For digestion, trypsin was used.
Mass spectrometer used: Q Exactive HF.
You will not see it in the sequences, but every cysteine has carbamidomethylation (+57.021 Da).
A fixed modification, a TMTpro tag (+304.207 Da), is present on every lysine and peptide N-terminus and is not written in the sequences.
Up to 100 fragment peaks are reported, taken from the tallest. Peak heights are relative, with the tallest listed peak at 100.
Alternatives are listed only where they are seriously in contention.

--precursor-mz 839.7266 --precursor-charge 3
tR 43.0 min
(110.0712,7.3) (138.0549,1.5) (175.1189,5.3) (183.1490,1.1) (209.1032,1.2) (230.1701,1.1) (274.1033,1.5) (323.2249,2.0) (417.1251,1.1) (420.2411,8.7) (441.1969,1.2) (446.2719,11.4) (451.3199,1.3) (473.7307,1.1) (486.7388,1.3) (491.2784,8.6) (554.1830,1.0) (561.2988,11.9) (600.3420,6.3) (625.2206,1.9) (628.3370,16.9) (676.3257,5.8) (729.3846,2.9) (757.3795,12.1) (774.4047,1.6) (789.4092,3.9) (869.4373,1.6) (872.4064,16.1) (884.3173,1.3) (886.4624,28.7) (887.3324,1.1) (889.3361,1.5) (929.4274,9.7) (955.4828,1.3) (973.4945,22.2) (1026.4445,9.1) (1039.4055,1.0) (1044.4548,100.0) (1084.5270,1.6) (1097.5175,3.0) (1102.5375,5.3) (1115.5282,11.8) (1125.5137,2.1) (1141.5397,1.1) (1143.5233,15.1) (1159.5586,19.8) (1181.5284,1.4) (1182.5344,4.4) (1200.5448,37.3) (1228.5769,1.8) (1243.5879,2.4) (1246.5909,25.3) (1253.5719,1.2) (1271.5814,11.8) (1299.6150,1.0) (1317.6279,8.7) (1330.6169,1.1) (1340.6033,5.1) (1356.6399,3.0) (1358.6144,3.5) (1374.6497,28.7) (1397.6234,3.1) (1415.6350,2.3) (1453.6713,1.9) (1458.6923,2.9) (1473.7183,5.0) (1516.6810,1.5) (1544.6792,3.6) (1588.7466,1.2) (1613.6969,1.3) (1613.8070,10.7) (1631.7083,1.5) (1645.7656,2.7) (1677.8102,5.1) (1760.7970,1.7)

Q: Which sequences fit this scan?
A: DAHEN(+0.98)GDVGASGESPLDDTAVR
Probability correct: 99%

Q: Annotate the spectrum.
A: immonium H (110.0712); y(1) (175.1189); internal-AH (209.1032); internal-SGE (274.1033); internal-EN(+0.98)GD (417.1251); b(1) (420.2411); internal-PLDD (441.1969); y(4) (446.2719); b(2) (491.2784); y(5) (561.2988); a(3) (600.3420); b(3) (628.3370); y(6) (676.3257); a(4) (729.3846); b(4) (757.3795); y(7) (789.4092); y(8)-NH3 (869.4373); b(5) (872.4064); y(8) (886.4624); b(6) (929.4274); y(9)-H2O (955.4828); y(9) (973.4945); b(7)-H2O (1026.4445); b(7) (1044.4548); y(10)-H2O (1084.5270); y(10) (1102.5375); a(8) (1115.5282); b(8)-H2O (1125.5137); y(11)-H2O (1141.5397); b(8) (1143.5233); y(11) (1159.5586); b(9)-H2O (1182.5344); b(9) (1200.5448); y(12)-H2O (1228.5769); a(10) (1243.5879); y(12) (1246.5909); b(10)-H2O (1253.5719); b(10) (1271.5814); y(13)-H2O (1299.6150); y(13) (1317.6279); a(11) (1330.6169); b(11)-H2O (1340.6033); y(14)-H2O (1356.6399); b(11) (1358.6144); y(14) (1374.6497); b(12)-H2O (1397.6234); b(12) (1415.6350); y(15) (1473.7183); a(13) (1516.6810); b(13) (1544.6792); y(16) (1588.7466); b(14)-H2O (1613.6969); b(14) (1631.7083); y(17) (1645.7656); y(18) (1760.7970)

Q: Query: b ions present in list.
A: b1, b2, b3, b4, b5, b6, b7, b8, b9, b10, b11, b12, b13 and b14.